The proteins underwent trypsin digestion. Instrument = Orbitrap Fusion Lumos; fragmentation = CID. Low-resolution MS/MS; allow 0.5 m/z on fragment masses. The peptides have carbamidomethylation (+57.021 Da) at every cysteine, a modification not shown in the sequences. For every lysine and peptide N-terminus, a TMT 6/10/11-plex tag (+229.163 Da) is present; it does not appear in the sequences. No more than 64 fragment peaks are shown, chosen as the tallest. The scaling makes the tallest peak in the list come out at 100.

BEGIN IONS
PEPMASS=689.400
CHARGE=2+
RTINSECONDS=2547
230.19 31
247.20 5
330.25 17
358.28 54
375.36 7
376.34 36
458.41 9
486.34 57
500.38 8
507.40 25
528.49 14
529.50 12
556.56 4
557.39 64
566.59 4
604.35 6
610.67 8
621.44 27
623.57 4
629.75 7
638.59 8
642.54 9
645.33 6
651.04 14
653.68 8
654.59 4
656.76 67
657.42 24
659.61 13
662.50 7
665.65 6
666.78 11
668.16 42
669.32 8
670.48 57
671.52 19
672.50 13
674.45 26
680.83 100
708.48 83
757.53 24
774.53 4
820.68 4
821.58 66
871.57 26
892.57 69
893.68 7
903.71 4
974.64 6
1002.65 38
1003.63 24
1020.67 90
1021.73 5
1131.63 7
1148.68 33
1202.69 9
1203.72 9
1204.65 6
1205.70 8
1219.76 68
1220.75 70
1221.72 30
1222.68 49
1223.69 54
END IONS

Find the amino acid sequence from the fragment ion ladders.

Precursor record: m/z 689.400 | charge 2+ | neutral mass 1376.785 Da.

In the y series, reading runs from the C-terminus and begins at water plus a proton (19.018):
y1 376.34: +357.32 = K(+229.16)
y2 507.40: +131.06 = M
y3 621.44: +114.04 = N
y4 708.48: +87.04 = S
y5 821.58: +113.10 = L/I
y6 892.57: +70.99 = A
y7 1020.67: +128.10 = Q
How far from the last y ion to MH+? 357.12 = Q with the terminal +229.16

Reading from the N-terminal end, the b series starts at a proton (1.007):
b1 358.28: +357.27 = Q with the terminal +229.16
b2 486.34: +128.06 = Q
b3 557.39: +71.05 = A
b4 670.48: +113.09 = L/I
b5 757.53: +87.05 = S
b6 871.57: +114.04 = N
b7 1002.65: +131.08 = M
Final b -> MH+ less water: 357.13 = K(+229.16)

Spectrum assigned to QQALSNMK (calc. 1376.785 Da). Telling L from I takes more than these masses.

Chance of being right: 99%
Annotated peaks:
  330.25 a1
  358.28 b1
  376.34 y1
  458.41 a2
  486.34 b2
  507.40 y2
  557.39 b3
  604.35 y3-NH3
  621.44 y3
  670.48 b4
  671.52 b4 iso1
  680.83 p-H2O 2+
  708.48 y4
  757.53 b5
  821.58 y5
  871.57 b6
  892.57 y6
  893.68 y6 iso1
  974.64 a7
  1002.65 b7
  1020.67 y7
  1021.73 y7 iso1